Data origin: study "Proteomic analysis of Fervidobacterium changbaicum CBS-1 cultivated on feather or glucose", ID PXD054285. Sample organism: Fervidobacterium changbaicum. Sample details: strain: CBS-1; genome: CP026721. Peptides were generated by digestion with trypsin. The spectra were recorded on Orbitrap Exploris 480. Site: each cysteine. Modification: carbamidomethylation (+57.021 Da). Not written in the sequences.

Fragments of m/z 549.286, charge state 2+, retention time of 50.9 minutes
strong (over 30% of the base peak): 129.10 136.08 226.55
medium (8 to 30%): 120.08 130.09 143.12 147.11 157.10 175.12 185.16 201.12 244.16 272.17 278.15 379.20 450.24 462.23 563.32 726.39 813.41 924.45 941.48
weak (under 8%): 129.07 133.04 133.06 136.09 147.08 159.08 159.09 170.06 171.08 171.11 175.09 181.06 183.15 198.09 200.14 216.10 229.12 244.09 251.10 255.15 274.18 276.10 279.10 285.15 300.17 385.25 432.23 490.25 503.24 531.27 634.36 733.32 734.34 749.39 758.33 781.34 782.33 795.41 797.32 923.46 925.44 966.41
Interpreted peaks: y1 +K at 147.11, y2 +M at 278.15, y3 +T at 379.20, y4 +A at 450.24, y5 +I at 563.32, y6 +Y at 726.39, y7 +S at 813.41, y8 +Q at 941.48, b2 +GV at 157.10, b3 +Q at 285.15, y1-NH3 at 130.09, y4-H2O at 432.23, y7-H2O at 795.41, y8-H2O at 923.46, y8-NH3 at 924.45, y8-H2O 2+ at 462.23, a2 at 129.10, int(QS-H2O) at 198.09, int(QS) at 216.10, int(SY) at 251.10, immonium Y at 136.08
Candidate peptides:
#1 GVQSYIATMK [very strong]
Modifications: none
Cleavages seen: 8 of 9
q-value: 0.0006
From protein: DNA polymerase I (polA, A0ABX5QPK4)
Species: Fervidobacterium changbaicum
Residues the ladder does not order: G1-V2